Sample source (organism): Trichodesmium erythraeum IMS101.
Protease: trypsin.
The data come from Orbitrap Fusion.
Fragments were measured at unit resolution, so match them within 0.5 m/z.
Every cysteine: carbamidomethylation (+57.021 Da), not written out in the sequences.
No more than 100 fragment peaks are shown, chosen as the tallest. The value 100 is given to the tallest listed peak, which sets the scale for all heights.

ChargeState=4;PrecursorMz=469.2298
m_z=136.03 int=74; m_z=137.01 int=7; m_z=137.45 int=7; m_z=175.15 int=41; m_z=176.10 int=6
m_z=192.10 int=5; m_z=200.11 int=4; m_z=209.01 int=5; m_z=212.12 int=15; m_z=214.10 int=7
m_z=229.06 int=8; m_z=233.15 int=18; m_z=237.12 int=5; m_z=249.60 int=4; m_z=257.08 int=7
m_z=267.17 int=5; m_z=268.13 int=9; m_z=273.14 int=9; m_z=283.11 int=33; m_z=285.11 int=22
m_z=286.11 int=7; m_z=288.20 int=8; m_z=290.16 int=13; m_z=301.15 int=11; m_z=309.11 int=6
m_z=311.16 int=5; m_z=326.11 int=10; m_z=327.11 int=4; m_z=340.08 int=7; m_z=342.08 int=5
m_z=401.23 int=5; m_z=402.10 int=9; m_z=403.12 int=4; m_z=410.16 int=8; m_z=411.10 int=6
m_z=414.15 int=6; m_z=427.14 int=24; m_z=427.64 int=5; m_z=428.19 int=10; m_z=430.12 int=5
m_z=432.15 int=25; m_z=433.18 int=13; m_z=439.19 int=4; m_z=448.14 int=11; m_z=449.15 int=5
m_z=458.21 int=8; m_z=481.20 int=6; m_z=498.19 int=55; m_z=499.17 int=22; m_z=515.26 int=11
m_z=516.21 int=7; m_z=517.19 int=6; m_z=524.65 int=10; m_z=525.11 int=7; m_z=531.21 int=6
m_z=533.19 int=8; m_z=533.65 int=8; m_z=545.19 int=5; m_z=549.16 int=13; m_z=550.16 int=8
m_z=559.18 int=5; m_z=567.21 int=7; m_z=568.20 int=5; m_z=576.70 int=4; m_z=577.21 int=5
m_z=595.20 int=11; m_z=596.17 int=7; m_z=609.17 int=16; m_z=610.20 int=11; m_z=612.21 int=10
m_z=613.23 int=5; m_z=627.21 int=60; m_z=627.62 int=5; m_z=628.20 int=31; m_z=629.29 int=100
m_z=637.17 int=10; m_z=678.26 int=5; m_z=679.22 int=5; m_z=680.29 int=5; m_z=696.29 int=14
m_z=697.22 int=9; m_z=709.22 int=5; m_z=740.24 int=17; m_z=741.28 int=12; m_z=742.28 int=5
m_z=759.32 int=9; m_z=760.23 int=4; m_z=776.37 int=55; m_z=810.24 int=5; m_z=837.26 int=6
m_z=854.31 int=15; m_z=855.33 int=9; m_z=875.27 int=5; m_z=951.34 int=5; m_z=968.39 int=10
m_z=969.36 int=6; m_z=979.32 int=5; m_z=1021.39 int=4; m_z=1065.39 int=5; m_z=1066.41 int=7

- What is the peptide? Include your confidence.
  1. LFFHYTPNNLEAHDR [99%]

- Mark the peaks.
  136.03 [imm Y], 175.15 [y1+], 233.15 [a2+], 273.14 [b4++ or y2-NH3+], 290.16 [y2+], 410.16 [y3-NH3+], 427.14 [y3+], 427.64 [y7++], 481.20 [y4-NH3+], 498.19 [y4+], 499.17 [y4+ 13C], 545.19 [b4+], 609.17 [y5-H2O+], 627.21 [y5+], 740.24 [y6+], 854.31 [y7+], 855.33 [y7+ 13C], 968.39 [y8+], 969.36 [y8+ 13C], 1065.39 [y9+]

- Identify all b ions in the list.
  b4.